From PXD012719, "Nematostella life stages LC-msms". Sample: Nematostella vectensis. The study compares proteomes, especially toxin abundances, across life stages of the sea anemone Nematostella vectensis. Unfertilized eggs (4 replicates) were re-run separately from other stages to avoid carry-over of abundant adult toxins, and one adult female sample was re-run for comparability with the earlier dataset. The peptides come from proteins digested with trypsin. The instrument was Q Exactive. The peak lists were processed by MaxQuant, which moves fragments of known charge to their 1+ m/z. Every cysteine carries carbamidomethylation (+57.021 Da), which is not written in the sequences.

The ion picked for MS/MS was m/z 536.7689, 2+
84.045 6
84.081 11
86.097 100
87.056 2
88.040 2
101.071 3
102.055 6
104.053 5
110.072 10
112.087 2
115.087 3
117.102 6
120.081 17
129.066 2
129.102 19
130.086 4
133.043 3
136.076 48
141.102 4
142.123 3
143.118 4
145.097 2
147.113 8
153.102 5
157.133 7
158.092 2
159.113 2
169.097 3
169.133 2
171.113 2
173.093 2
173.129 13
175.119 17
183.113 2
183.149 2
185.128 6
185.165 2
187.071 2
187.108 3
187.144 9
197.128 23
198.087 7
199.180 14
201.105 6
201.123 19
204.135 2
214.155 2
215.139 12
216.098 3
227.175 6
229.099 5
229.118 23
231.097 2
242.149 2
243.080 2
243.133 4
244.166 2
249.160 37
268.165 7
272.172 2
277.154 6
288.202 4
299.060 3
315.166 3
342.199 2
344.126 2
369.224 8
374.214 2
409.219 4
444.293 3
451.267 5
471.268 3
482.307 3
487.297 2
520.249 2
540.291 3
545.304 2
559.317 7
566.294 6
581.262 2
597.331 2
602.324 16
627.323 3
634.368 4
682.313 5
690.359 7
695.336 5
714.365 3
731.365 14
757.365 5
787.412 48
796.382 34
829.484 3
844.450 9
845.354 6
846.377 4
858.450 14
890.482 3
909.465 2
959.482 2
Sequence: YITEDYLR
Certainty: 0.95
Also possible: none
Monoisotopic mass: 1071.5237 Da
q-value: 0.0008
Precursor neutral mass: 1071.523 Da
Termini: one end was not made by the enzyme
Residues whose order the peaks leave open: none
Fragment annotation: 175.119 is y1 +R; 288.202 is y2 +L; 451.267 is y3 +Y; 566.294 is y4 +D; 695.336 is y5 +E; 796.382 is y6 +T; 909.465 is y7 +I; 277.154 is b2 +YI; 158.092 is y1-NH3; 249.160 is a2; 84.045 is immonium E-H2O; 86.097 is immonium L/I; 88.040 is immonium D; 102.055 is immonium E; 112.087 is immonium R-NH3; 136.076 is immonium Y